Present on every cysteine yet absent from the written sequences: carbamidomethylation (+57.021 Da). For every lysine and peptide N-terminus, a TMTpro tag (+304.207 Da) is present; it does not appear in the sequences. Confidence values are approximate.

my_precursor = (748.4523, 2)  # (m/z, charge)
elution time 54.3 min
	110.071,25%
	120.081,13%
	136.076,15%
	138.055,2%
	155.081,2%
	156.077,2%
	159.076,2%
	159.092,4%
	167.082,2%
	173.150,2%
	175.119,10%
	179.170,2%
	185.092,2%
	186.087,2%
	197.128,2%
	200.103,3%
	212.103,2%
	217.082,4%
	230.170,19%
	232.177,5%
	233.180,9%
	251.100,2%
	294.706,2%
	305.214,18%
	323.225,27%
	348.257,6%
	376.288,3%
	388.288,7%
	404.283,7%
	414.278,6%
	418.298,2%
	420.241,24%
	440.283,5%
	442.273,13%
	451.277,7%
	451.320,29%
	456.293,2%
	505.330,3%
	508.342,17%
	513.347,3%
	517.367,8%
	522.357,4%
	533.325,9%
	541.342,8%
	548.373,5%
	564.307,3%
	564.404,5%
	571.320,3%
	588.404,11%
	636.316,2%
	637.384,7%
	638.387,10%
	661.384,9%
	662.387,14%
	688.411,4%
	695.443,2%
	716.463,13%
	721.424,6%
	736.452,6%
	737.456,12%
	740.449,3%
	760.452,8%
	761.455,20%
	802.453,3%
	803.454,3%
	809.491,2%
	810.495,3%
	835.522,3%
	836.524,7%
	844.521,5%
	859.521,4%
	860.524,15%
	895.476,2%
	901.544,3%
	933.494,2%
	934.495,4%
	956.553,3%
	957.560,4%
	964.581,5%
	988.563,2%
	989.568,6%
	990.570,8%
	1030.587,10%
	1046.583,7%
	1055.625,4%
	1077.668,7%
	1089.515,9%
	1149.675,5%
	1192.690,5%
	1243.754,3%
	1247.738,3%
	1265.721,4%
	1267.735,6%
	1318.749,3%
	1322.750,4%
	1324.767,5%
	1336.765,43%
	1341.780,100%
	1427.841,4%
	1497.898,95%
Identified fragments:
* 451.320 = y(1)
* 508.342 = y(2)
* 637.384 = y(3)
* 736.452 = y(4)
* 835.522 = y(5)
* 420.241 = b(1)
* 533.325 = b(2)
* 661.384 = b(3)
* 760.452 = b(4)
* 859.521 = b(5)
* 988.563 = b(6)
* 505.330 = a(2)
* 305.214 = tag ion
ID: DIQVVEGK
How sure: 90%
PTMs: only the fixed ones
Calculated mass: 1494.8903 Da
Cleavages seen: 7 of 7
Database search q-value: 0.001
Protein's organism: Rattus norvegicus
Observed mass: 1494.890 Da

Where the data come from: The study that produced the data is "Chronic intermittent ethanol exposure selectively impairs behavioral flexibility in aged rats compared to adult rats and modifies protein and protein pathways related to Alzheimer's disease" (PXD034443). This sample is of Rattus norvegicus origin. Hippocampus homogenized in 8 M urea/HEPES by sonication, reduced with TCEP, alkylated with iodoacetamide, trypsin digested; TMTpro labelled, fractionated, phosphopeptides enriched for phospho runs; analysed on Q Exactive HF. The proteins were cleaved with trypsin. Measurements were performed with Q Exactive HF as the instrument.